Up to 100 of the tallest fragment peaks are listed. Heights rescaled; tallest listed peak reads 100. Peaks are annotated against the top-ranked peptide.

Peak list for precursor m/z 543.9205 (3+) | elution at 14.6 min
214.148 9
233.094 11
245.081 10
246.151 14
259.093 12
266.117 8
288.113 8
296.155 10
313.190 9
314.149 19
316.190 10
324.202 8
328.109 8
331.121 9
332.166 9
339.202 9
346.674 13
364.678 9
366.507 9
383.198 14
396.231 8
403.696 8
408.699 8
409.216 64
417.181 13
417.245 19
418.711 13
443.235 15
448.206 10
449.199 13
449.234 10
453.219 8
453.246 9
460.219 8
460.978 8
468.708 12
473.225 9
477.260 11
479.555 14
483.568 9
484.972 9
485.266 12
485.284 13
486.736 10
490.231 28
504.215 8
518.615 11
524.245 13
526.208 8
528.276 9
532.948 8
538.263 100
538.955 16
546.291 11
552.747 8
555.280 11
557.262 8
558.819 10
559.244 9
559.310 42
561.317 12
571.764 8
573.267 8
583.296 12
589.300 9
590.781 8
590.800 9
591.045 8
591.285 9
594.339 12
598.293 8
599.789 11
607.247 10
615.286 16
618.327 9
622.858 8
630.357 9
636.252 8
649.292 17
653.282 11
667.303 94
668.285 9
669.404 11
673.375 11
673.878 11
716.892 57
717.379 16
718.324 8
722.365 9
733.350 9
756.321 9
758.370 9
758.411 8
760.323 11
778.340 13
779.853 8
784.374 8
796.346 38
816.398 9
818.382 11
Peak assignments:
538.263: y4
667.303: y5
409.216: y3
796.346: y6
490.231: b4
649.292: y5-18
246.151: y2
449.199: y7^2+
778.340: y6-18
468.708: y8-18^2+
589.300: b5
816.398: b8-18
733.350: b7
473.225: b9-18^2+
408.699: b8-18^2+
Assignment: TKEMVSGTEEEYAR
Confidence in the match: firm
Competing matches: -
Modified residues: none; Elemental formula: C67H108N18O27S; Theoretical neutral mass: 1628.7352 Da; Backbone bonds with an ion: 8 of 13; Species: Cicer arietinum; Stretches of unproven order: T1-M4, S6-G7, A13-R14

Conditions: MS used: timsTOF Pro.